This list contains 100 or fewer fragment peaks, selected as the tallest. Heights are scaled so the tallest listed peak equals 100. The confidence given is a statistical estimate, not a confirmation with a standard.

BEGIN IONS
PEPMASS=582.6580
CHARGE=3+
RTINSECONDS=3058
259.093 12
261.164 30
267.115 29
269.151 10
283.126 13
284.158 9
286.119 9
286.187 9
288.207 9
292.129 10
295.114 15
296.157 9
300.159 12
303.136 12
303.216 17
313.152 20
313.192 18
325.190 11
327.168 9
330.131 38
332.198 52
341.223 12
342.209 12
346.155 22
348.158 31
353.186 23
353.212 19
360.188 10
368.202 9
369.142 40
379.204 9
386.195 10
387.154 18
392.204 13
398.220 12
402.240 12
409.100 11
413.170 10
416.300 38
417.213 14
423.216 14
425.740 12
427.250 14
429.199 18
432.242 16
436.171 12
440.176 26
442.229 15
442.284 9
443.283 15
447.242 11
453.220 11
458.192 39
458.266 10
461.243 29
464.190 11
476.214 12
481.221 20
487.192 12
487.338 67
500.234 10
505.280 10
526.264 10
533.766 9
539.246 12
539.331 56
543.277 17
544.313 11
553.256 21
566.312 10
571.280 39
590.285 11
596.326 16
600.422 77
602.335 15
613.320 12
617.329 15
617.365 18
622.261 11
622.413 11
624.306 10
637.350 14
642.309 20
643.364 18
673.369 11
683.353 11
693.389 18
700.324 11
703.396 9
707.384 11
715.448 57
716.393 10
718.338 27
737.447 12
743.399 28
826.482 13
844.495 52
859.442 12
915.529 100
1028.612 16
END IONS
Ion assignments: 261.164 [b(2)], 286.187 [y(2)-NH3], 300.159 [internal DLA], 303.216 [y(2)], 330.131 [internal AEE], 332.198 [b(3)], 348.158 [internal FAE], 369.142 [internal EEQ-H2O], 387.154 [internal EEQ], 416.300 [y(3)], 429.199 [internal LAED], 442.229 [internal EQLA], 458.192 [internal AEEQ], 458.266 [y(8)^2+], 461.243 [b(4)], 487.338 [y(4)], 500.234 [internal EEQL], 590.285 [b(5)], 600.422 [y(5)], 643.364 [y(11)^2+], 700.324 [b(6)-H2O], 715.448 [y(6)], 718.338 [b(6)], 743.399 [y(13)^2+], 826.482 [y(7)-H2O], 844.495 [y(7)], 915.529 [y(8)], 1028.612 [y(9)]
ID: LFAEEQLAEDLALKR
Assignment confidence: 0.99
Chemical formula: C78H128N20O25 | Precursor error: +9.3 ppm | Intensity explained: 46% | Protein: Predicted protein (LOC123428186, F2CRK6) | Protein positions: 226-240 | Order taken from the database: L1-F2, K14-R15

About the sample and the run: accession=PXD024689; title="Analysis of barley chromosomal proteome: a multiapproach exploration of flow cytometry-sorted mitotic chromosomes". Sample organism: Hordeum vulgare. The study characterises the proteome of barley mitotic metaphase chromosomes purified by flow cytometric sorting, testing several nuclease-assisted protein extraction and peptide fractionation protocols. Enrichment of chromosomal proteins was assessed against the original root-tip homogenate and the chromosome-depleted fraction. Sample conditions: strain: Morex. Digestion of the proteins employed trypsin. The experiment used maXis as its mass spectrometer.